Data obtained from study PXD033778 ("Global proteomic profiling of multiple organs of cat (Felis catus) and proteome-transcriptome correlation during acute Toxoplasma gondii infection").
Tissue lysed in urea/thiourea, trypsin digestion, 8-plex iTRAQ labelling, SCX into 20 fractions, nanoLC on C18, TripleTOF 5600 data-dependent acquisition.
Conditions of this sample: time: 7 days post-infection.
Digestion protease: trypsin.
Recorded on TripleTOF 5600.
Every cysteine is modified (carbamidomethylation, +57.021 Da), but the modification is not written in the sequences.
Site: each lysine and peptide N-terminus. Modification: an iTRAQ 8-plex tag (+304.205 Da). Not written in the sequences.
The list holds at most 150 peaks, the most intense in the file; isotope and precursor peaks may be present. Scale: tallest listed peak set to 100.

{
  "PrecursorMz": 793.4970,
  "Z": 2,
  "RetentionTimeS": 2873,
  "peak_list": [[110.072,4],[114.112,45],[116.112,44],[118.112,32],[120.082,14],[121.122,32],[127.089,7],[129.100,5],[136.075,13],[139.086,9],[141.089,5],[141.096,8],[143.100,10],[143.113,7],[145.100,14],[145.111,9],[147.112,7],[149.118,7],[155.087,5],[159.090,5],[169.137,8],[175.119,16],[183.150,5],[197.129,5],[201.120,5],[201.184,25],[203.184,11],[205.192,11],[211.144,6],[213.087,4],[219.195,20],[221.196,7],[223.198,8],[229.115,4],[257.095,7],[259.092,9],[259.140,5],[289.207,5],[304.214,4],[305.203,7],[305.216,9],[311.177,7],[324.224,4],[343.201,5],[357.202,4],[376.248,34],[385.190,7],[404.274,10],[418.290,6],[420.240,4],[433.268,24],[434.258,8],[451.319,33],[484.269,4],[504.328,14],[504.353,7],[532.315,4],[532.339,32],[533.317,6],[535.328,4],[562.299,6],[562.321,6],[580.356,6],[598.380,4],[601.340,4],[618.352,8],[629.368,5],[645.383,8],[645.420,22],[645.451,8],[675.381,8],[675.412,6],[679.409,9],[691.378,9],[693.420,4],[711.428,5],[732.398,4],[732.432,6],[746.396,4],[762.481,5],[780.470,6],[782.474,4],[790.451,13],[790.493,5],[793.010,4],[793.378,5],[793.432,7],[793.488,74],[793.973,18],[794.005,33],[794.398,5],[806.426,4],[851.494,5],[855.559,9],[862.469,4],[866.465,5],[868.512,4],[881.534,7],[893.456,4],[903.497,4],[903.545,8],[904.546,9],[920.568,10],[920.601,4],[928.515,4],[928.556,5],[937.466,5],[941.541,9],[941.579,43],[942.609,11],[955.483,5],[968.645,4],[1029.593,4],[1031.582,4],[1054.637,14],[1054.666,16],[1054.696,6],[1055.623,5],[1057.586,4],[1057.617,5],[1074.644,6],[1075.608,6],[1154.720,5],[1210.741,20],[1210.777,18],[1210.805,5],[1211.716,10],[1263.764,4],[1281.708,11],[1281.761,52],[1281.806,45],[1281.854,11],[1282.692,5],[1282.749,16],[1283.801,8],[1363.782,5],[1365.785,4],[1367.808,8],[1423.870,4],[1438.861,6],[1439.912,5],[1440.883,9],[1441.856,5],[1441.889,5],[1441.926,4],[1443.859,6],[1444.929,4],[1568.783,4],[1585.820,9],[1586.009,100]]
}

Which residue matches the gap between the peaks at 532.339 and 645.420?
The gap equals 113.081 and corresponds to leucine or isoleucine (L/I), which has a residue mass of 113.084.

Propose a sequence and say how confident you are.
AGVLPLLTGAITR
How sure: secure

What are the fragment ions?
reporter at 114.11, reporter at 116.11, reporter at 118.11, reporter at 121.12, y1 at 175.12, y2-NH3 at 259.14, int. LPL at 324.22, b1 at 376.25, b2 at 433.27, a3 at 504.35, b3 at 532.34, y6-NH3 at 601.34, y6 at 618.35, b4 at 645.42, b6 at 855.56, y9 at 941.58, b7 at 968.65, y10 at 1054.67, y12 at 1210.74